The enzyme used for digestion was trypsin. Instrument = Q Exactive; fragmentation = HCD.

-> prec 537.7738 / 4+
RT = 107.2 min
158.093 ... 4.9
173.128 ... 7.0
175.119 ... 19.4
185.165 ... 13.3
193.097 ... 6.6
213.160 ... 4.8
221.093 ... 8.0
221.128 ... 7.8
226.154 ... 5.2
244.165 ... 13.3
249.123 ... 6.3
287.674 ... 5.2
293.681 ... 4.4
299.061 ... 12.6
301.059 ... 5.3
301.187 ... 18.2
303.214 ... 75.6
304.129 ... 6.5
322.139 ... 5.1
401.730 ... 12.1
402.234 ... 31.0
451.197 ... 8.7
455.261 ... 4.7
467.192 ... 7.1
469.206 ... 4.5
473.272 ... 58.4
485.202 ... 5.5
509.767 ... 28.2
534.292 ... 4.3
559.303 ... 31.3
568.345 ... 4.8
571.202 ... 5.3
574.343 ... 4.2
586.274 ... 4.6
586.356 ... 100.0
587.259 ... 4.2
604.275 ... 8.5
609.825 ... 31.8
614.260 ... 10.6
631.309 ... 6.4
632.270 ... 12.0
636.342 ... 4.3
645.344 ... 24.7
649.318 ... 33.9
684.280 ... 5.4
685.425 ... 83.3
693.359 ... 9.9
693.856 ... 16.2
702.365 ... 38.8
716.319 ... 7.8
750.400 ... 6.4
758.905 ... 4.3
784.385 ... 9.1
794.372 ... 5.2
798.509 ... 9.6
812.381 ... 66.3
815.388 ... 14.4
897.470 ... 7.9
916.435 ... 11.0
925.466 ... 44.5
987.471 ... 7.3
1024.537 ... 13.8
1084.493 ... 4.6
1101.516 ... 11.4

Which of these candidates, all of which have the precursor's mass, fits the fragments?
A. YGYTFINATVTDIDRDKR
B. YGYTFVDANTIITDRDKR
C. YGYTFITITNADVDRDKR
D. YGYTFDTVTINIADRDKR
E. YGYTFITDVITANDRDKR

Selected: A, YGYTFINATVTDIDRDKR.

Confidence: confident, 99%
Peak assignments:
158.093	y(1)-NH3
175.119	y(1)
193.097	a(2)
221.093	b(2)
287.674	y(4)²⁺
303.214	y(2)
304.129	internal GYT-H2O
322.139	internal GYT
401.730	y(6)²⁺
467.192	b(4)-H2O
469.206	internal GYTF
485.202	b(4)
509.767	y(8)²⁺
559.303	y(9)²⁺
574.343	y(4)
604.275	a(5)
609.825	y(10)²⁺
614.260	b(5)-H2O
632.270	b(5)
636.342	y(11)-H2O²⁺
645.344	y(11)²⁺
693.359	y(12)-H2O²⁺
693.856	y(12)-NH3²⁺
702.365	y(12)²⁺
750.400	y(13)-NH3²⁺
758.905	y(13)²⁺
Further peaks fit a co-eluting peptide: KIEYDYLVIATGPK, 3+, precursor 537.30. Ions: y(2) 244.165, y(3) 301.187, y(4) 402.234, y(5) 473.272, b(4) 534.292, y(6) 586.356, b(5) 649.318, y(7) 685.425, y(8) 798.509, b(6) 812.381, b(7) 925.466, b(8) 1024.537